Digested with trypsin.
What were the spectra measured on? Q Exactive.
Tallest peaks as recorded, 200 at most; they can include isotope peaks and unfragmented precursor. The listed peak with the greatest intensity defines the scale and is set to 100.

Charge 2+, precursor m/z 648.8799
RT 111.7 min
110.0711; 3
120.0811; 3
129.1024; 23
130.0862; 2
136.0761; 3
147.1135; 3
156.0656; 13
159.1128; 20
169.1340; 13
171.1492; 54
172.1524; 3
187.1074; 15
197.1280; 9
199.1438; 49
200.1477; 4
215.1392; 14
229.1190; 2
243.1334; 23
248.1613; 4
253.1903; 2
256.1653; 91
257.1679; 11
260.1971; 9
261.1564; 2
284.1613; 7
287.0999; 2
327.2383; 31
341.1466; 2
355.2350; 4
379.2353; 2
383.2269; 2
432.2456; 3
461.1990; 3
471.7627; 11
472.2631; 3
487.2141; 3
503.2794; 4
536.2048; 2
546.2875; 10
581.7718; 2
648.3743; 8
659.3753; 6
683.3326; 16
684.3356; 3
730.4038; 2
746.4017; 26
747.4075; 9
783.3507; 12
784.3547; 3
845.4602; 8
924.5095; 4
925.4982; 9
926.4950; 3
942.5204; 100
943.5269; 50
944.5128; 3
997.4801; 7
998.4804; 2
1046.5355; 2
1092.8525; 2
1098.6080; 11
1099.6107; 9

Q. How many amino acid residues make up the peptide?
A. Number of residues: 13.

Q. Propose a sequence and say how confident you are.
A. VVGVPVSLNGDLK [high, 99%]

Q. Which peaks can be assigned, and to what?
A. 129.1024 = y1-18, 130.0862 = y1-17, 147.1135 = y1, 159.1128 = int(VS-28), 169.1340 = int(VP-28), 171.1492 = a2, 172.1524 = a2 M+1, 187.1074 = int(VS), 197.1280 = int(VP), 199.1438 = b2, 200.1477 = b2 M+1, 229.1190 = int(DL), 256.1653 = b3, 257.1679 = b3 M+1, 260.1971 = y2, 284.1613 = int(PVS), 287.0999 = int(NGD), 327.2383 = a4, 355.2350 = b4, 383.2269 = int(VPVS), 432.2456 = y4, 471.7627 = y9^2, 472.2631 = y9^2 M+1, 546.2875 = y5, 659.3753 = y6, 746.4017 = y7, 747.4075 = y7 M+1, 845.4602 = y8, 924.5095 = y9-18, 925.4982 = y9-17, 926.4950 = y9-17 M+1, 942.5204 = y9, 943.5269 = y9 M+1, 1098.6080 = y11, 1099.6107 = y11 M+1

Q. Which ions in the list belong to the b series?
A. b2, b3 and b4.